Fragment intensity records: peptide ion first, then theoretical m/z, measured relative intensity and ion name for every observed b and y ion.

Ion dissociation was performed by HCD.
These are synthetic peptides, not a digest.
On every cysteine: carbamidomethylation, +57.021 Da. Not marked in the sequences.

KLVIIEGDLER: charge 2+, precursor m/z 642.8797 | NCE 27
175.119 <13> [y1]
242.186 <29> [b2]
304.162 <2> [y2]
341.255 <45> [b3]
417.246 <22> [y3]
454.339 <44> [b4]
472.756 <2> [y8^2]
522.290 <2> [y9^2]
532.273 <4> [y4]
567.423 <24> [b5]
589.294 <41> [y5]
696.465 <13> [b6]
718.337 <66> [y6]
753.487 <1> [b7]
831.421 <93> [y7]
868.514 <11> [b8]
944.505 <96> [y8]
981.598 <2> [b9]
1043.573 <100> [y9]
1110.641 <5> [b10]
1156.657 <44> [y10]

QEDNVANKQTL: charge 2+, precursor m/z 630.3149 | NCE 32
132.102 <33> [y1]
233.150 <78> [y2]
258.108 <38> [b2]
361.208 <16> [y3]
373.135 <13> [b3]
450.215 <7> [b8^2]
487.178 <16> [b4]
489.303 <40> [y4]
564.768 <15> [b10^2]
586.247 <13> [b5]
603.346 <40> [y5]
674.383 <100> [y6]
771.327 <13> [b7]
773.452 <20> [y7]
887.495 <13> [y8]
899.422 <18> [b8]
1002.521 <32> [y9]
1027.480 <13> [b9]
1131.564 <9> [y10]

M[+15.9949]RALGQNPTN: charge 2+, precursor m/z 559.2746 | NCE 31
133.061 <22> [y1]
234.108 <7> [y2]
304.144 <2> [b2]
331.161 <52> [y3]
337.176 <2> [b6^2]
375.181 <3> [b3]
394.198 <23> [b7^2]
442.724 <5> [b8^2]
445.204 <7> [y4]
488.265 <8> [b4]
493.248 <9> [b9^2]
545.286 <4> [b5]
673.345 <24> [b6]
743.368 <2> [y7]
787.388 <100> [b7]
985.488 <9> [b9]

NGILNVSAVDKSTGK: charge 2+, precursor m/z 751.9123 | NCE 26
147.113 <10> [y1]
172.072 <40> [b2]
204.134 <10> [y2]
285.156 <100> [b3]
305.182 <7> [y3]
392.214 <12> [y4]
398.240 <16> [b4]
512.283 <12> [b5]
520.309 <16> [y5]
553.296 <8> [y11^2]
609.838 <38> [y12^2]
611.351 <25> [b6]
635.336 <13> [y6]
666.380 <14> [y13^2]
694.891 <7> [y14^2]
734.404 <25> [y7]
805.441 <17> [y8]
868.489 <4> [b9]
892.473 <81> [y9]
983.516 <4> [b10]
991.542 <31> [y10]
1105.585 <56> [y11]
1218.669 <59> [y12]
1299.690 <4> [b13]

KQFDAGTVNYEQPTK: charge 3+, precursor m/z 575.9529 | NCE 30
147.113 <13> [y1]
248.160 <11> [y2]
345.213 <68> [y3]
374.685 <4> [b7^2]
473.272 <14> [y4]
519.256 <12> [b4]
590.293 <5> [b5]
602.314 <41> [y5]
647.315 <26> [b6]
748.362 <64> [b7]
765.378 <51> [y6]
847.431 <24> [b8]
879.421 <100> [y7]
961.474 <26> [b9]
978.489 <6> [y8]

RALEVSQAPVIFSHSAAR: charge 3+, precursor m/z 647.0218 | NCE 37
175.119 <83> [y1]
271.146 <11> [y5^2]
404.225 <19> [y4]
428.238 <30> [b8^2]
470.272 <48> [b4]
541.284 <30> [y5]
569.341 <30> [b5]
628.316 <59> [y6]
656.373 <26> [b6]
768.420 <31> [b14^2]
775.385 <100> [y7]
784.431 <44> [b7]
855.468 <70> [b8]
856.460 <19> [y16^2]
888.469 <69> [y8]
987.537 <22> [y9]
1051.589 <22> [b10]
1084.590 <70> [y10]

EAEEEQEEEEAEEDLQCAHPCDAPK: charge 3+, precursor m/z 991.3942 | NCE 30
147.113 <3> [y1]
201.087 <29> [b2]
244.166 <31> [y2]
315.203 <32> [y3]
330.130 <25> [b3]
430.230 <3> [y4]
459.172 <16> [b4]
528.224 <2> [y9^2]
588.215 <12> [b5]
590.260 <5> [y5]
648.795 <8> [y11^2]
687.313 <100> [y6]
706.308 <3> [y12^2]
716.273 <8> [b6]
770.830 <12> [y13^2]
824.372 <21> [y7]
835.351 <13> [y14^2]
845.316 <5> [b7]
870.869 <26> [y15^2]
895.409 <14> [y8]
935.391 <16> [y16^2]
974.359 <6> [b8]
999.912 <21> [y17^2]
1055.440 <41> [y9]
1064.433 <19> [y18^2]
1103.401 <3> [b9]
1128.955 <23> [y19^2]
1183.498 <14> [y10]
1192.984 <7> [y20^2]
1257.505 <6> [y21^2]
1296.582 <11> [y11]
1322.026 <3> [y22^2]
1386.548 <3> [y23^2]
1411.609 <10> [y12]
1540.652 <7> [y13]

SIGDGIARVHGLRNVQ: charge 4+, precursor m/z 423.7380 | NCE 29
147.076 <15> [y1]
201.123 <12> [b2]
412.230 <6> [y7^2]
421.586 <4> [y11^3]
435.246 <2> [b9^2]
440.593 <36> [y12^3]
461.764 <1> [y8^2]
478.936 <20> [y13^3]
482.936 <4> [b14^3]
497.943 <73> [y14^3]
516.289 <4> [y4]
535.638 <2> [y15^3]
539.815 <7> [y9^2]
575.334 <91> [y10^2]
629.373 <4> [y5]
631.876 <15> [y11^2]
660.386 <100> [y12^2]
686.394 <30> [y6]
717.900 <9> [y13^2]
746.411 <16> [y14^2]
823.453 <4> [y7]
922.522 <2> [y8]

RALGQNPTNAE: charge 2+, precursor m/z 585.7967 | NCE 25
148.060 <13> [y1]
219.098 <33> [y2]
228.146 <3> [b2]
320.680 <4> [b6^2]
333.140 <13> [y3]
341.230 <8> [b3]
369.206 <4> [b7^2]
398.251 <2> [b4]
419.730 <10> [b8^2]
434.188 <1> [y4]
476.752 <12> [b9^2]
512.270 <100> [b10^2]
526.310 <18> [b5]
531.241 <27> [y5]
640.353 <61> [b6]
645.284 <4> [y6]
838.453 <16> [b8]
952.496 <18> [b9]
1023.533 <5> [b10]

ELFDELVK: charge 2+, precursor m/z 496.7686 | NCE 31
147.113 <37> [y1]
243.134 <15> [b2]
246.181 <29> [y2]
359.265 <17> [y3]
375.705 <24> [y6^2]
488.308 <31> [y4]
505.229 <19> [b4]
603.335 <91> [y5]
750.403 <100> [y6]
863.487 <5> [y7]

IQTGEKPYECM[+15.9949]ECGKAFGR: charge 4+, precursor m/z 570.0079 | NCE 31
175.119 <4> [y1]
232.140 <3> [y2]
242.150 <25> [b2]
289.674 <1> [y5^2]
343.198 <2> [b3]
379.209 <5> [y3]
398.200 <9> [y7^2]
400.219 <1> [b4]
450.246 <10> [y4]
462.721 <2> [y8^2]
529.262 <1> [b5]
536.239 <5> [y9^2]
540.892 <5> [y13^3]
578.341 <1> [y5]
583.590 <10> [y14^3]
616.254 <7> [y10^2]
626.604 <1> [y15^3]
635.362 <8> [y6]
645.611 <18> [y16^3]
679.294 <100> [y17^3]
680.776 <6> [y11^2]
701.638 <1> [b18^3]
721.980 <11> [y18^3]
762.307 <5> [y12^2]
795.393 <8> [y7]
810.834 <65> [y13^2]
874.881 <4> [y14^2]
924.436 <6> [y8]
939.403 <2> [y15^2]
967.913 <3> [y16^2]
1018.437 <1> [y17^2]
1071.471 <1> [y9]

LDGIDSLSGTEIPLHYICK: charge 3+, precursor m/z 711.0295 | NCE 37
147.113 <12> [y1]
229.118 <54> [b2]
286.140 <78> [b3]
307.143 <37> [y2]
360.679 <5> [y5^2]
399.224 <2> [b4]
420.228 <17> [y3]
465.747 <13> [y7^2]
514.251 <2> [b5]
522.289 <4> [y8^2]
583.291 <34> [y4]
601.283 <4> [b6]
637.334 <2> [y10^2]
665.845 <2> [y11^2]
709.361 <4> [y12^2]
720.350 <35> [y5]
809.419 <3> [y14^2]
833.434 <7> [y6]
930.487 <100> [y7]
1043.571 <14> [y8]
1172.613 <6> [y9]
1273.661 <4> [y10]
1330.682 <8> [y11]
1417.714 <12> [y12]
1530.798 <2> [y13]
1617.830 <1> [y14]

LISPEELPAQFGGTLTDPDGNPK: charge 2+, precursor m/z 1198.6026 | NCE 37
147.113 <3> [y1]
227.175 <10> [b2]
244.166 <30> [y2]
314.207 <5> [b3]
358.208 <5> [y3]
415.230 <27> [y4]
530.257 <4> [y5]
540.303 <2> [b5]
627.310 <100> [y6]
669.345 <10> [b6]
742.337 <9> [y7]
782.429 <1> [b7]
843.384 <8> [y8]
956.468 <4> [y9]
1057.516 <3> [y10]
1114.537 <3> [y11]
1171.559 <9> [y12]
1318.627 <6> [y13]
1517.723 <2> [y15]
1614.776 <8> [y16]

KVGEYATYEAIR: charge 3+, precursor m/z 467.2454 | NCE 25
175.119 <12> [y1]
228.171 <1> [b2]
244.645 <2> [y4^2]
288.203 <10> [y2]
324.671 <5> [b6^2]
326.177 <28> [y5^2]
359.240 <54> [y3]
375.195 <10> [b7^2]
376.701 <15> [y6^2]
414.235 <10> [b4]
488.283 <100> [y4]
521.248 <3> [b9^2]
577.298 <34> [b5]
648.335 <47> [b6]
651.346 <62> [y5]
749.383 <37> [b7]
752.394 <28> [y6]
823.431 <2> [y7]
912.446 <8> [b8]
1041.489 <1> [b9]